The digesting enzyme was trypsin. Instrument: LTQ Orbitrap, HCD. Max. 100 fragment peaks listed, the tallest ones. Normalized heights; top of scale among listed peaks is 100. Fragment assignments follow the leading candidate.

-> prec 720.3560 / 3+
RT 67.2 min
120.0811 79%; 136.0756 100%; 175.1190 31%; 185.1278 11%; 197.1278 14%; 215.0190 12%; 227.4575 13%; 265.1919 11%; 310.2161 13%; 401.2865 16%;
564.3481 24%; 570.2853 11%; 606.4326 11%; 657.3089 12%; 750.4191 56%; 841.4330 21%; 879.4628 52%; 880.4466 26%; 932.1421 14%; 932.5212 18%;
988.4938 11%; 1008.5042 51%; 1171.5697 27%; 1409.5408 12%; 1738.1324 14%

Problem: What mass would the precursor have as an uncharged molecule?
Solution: The neutral mass is 2158.046 Da, from (m/z − 1.00728) × 3.

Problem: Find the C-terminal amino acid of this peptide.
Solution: Arginine (R).

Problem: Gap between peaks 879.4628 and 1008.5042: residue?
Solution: The distance between the peaks is 129.0414, which fits the residue mass of glutamate (E), 129.0426.

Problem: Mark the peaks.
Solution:
* 175.12 = y1+ +R
* 401.29 = y3+ +II
* 564.35 = y4+ +Y
* 750.42 = y6+ +GE
* 879.46 = y7+ +E
* 1008.50 = y8+ +E
* 1171.57 = y9+ +Y
* 185.13 = b2+ +IA
* 841.43 = b8+
* 988.49 = b9+ +F
* 120.08 = immonium F
* 136.08 = immonium Y

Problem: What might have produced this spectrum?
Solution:
1) IADVLEEAFYEEGEYIIR, 0.99

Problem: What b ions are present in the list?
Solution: b2, b8 and b9.

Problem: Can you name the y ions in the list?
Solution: y1, y3, y4, y6, y7, y8 and y9.